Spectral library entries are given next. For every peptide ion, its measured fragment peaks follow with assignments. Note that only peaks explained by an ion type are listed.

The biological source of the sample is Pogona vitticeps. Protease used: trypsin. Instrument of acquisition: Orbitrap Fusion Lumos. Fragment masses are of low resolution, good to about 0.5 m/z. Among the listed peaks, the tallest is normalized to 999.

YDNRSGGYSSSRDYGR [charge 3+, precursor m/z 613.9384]
	<peak mz="175.1" i="23"/> y1
	<peak mz="395.3" i="94"/> y3
	<peak mz="521.5" i="999"/> y14³⁺
	<peak mz="549.4" i="20"/> b4
	<peak mz="587.7" i="57"/> b11²⁺
	<peak mz="646.3" i="62"/> y12²⁺
	<peak mz="723.3" i="172"/> b13²⁺
	<peak mz="736.3" i="21"/> y6-NH3
	<peak mz="750.3" i="36"/> b7
	<peak mz="830.7" i="88"/> y15-NH3²⁺
	<peak mz="833.5" i="33"/> b15²⁺
	<peak mz="913.4" i="31"/> b8
	<peak mz="1187.6" i="586"/> y11-NH3
Reliability: 0.99